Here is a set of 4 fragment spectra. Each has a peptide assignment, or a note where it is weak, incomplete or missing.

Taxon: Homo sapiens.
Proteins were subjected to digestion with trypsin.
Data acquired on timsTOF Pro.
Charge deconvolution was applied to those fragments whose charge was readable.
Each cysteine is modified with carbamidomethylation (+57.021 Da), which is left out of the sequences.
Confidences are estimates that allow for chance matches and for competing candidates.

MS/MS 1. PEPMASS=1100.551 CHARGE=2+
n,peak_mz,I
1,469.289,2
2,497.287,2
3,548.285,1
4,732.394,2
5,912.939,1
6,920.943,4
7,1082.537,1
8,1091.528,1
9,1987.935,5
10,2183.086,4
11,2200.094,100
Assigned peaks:
* 548.29 = y4
* 920.94 = y18^2+
* 1987.94 = y19 +F
* 497.29 = b4
* 469.29 = a4
* 1091.53 = parent-H2O^2+
* 2200.09 = parent
Best candidate: LVFHSFGGGTGSGFTSLLMER
Reliability: 60%

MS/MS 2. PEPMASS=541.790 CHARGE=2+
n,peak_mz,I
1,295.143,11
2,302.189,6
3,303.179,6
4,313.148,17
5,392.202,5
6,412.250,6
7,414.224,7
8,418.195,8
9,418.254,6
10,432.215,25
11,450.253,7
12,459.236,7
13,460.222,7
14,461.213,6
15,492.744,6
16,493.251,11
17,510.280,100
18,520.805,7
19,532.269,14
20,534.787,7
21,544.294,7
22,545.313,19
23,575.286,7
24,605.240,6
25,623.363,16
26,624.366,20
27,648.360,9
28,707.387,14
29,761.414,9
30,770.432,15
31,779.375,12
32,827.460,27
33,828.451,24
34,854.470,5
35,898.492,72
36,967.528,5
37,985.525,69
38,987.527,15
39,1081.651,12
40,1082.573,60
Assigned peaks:
* 510.28 = y4
* 623.36 = y5 +L
* 770.43 = y6 +F
* 827.46 = y7 +G
* 414.22 = y7^2+
* 898.49 = y8 +A
* 985.53 = y9 +S
* 313.15 = b4
* 460.22 = b5 +F
* 493.25 = y4-NH3
* 303.18 = y5-H2O^2+
* 295.14 = b4-H2O
* 1082.57 = parent
Best candidate: PSAGFLPTHR
Reliability: 99%
PTMs: none
Elemental formula: C49H75N15O13
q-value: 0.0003
Organism: Homo sapiens

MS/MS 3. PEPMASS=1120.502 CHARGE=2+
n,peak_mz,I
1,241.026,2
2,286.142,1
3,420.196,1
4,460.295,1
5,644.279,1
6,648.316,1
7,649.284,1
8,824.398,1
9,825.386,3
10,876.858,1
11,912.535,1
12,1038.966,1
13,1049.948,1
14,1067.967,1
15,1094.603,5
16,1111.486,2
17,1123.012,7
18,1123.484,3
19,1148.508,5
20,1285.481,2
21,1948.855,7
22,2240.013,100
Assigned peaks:
* 825.39 = y6
* 876.86 = y13^2+
* 1948.86 = y15 +PV
* 1038.97 = y16^2+ +K
* 648.32 = b5
* 1111.49 = parent-H2O^2+
Best candidate: YKPVCNQVECHPYFN[Deamidated]QR
Reliability: 30%
Competing matches: YKPVCN[Deamidated]QVECHPYFNQR, 25%; YKPVCNQVECHPYFNQ[Deamidated]R, 20%; YKPVCNQ[Deamidated]VECHPYFNQR, 10%
The doubt is over which residue is modified.

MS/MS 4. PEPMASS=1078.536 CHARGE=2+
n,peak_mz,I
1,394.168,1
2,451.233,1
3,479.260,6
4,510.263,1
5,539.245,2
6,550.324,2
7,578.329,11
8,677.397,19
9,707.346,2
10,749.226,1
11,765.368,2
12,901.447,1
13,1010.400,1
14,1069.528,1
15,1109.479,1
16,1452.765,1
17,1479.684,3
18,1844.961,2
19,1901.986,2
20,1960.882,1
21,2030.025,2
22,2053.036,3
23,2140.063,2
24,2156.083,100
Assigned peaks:
* 1479.68 = y13
* 479.26 = b4
* 578.33 = b5 +V
* 677.40 = b6 +V
* 1069.53 = parent-H2O^2+
* 2156.08 = parent
Best candidate: IIDHVVPEPESSLTEAYEK
Reliability: 60%